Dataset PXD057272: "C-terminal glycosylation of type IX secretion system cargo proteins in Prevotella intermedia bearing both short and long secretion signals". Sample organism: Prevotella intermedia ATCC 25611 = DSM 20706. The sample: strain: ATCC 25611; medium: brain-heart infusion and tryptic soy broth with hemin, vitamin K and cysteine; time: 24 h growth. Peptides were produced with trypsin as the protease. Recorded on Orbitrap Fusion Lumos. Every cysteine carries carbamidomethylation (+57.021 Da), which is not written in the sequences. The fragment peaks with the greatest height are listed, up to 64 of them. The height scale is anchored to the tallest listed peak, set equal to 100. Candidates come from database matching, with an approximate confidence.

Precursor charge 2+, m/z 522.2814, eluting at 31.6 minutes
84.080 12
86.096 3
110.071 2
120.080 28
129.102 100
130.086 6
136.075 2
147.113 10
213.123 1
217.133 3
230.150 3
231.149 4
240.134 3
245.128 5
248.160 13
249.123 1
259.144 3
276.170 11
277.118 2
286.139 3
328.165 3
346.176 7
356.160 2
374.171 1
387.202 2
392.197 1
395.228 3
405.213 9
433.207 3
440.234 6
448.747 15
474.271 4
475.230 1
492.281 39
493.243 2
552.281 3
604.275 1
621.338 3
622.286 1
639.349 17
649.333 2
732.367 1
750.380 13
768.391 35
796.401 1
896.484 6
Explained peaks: 147.113 y1 +K | 248.160 y2 +T | 395.228 y3 +F | 492.281 y4 +P | 639.349 y5 +F | 768.391 y6 +E | 896.484 y7 +K | 448.747 y7^2 | 276.170 b2 +FK | 405.213 b3 +E | 552.281 b4 +F | 649.333 b5 +P | 796.401 b6 +F | 129.102 y1-H2O | 130.086 y1-NH3 | 230.150 y2-H2O | 474.271 y4-H2O | 621.338 y5-H2O | 750.380 y6-H2O | 440.234 y7-NH3^2 | 259.144 b2-NH3 | 387.202 b3-H2O | 217.133 FP-CO internal | 245.128 FP internal | 249.123 FT internal | 277.118 EF internal | 328.165 PFT-H2O internal | 346.176 PFT internal | 356.160 EFP-H2O internal | 374.171 EFP internal | 392.197 FPF internal | 493.243 FPFT internal | 84.080 Imm-K-NH3 | 120.080 Imm-F
Rank 1: FKEFPFTK (99%)
Modified residues: none
Chemical formula: C53H74N10O12
Monoisotopic mass: 1042.5488 Da
Error: -0.5 ppm
Matched intensity: 93%
Bonds covered: 7 of 7
Residues the ladder does not order: none